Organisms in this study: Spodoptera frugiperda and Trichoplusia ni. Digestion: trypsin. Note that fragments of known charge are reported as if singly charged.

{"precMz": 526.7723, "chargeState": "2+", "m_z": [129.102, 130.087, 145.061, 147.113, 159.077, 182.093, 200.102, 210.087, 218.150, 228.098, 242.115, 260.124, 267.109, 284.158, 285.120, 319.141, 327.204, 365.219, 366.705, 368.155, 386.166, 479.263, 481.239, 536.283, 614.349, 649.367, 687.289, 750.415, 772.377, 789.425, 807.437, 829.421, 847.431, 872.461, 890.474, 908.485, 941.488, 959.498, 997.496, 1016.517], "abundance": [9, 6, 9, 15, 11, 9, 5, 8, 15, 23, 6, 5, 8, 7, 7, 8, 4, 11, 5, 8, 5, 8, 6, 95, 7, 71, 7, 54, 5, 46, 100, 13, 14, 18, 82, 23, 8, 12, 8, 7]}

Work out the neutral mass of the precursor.
Result 1051.530 Da; calc: (m/z − 1.00728) × 2.

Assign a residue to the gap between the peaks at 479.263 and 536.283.
The spacing of 57.020 matches glycine (G), whose residue mass is 57.021.

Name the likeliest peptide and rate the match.
GSTGTLGNFAK, 0.99

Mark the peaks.
y1-H2O+ 129.102
y1-NH3+ 130.087
b2+ 145.061
y1+ 147.113
internal TG 159.077
y2+ 218.150
b3-H2O+ 228.098
internal TGT-H2O 242.115
internal TGT 260.124
b4-H2O+ 285.120
internal GNF 319.141
y3+ 365.219
y7-H2O++ 366.705
b5-H2O+ 386.166
y4+ 479.263
y5+ 536.283
y6+ 649.367
y7+ 750.415
y8-H2O+ 789.425
y8+ 807.437
y9-H2O+ 890.474
y9+ 908.485

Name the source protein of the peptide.
Small ribosomal subunit protein uS5 (LOC118263612, Q8I865, Spodoptera frugiperda), residues 218 to 228 (not unique: other genes encoding it, 1).

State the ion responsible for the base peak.
At m/z 807.437 the ion is y8+, which denotes the last 8 residues (GTLGNFAK), charge 1+.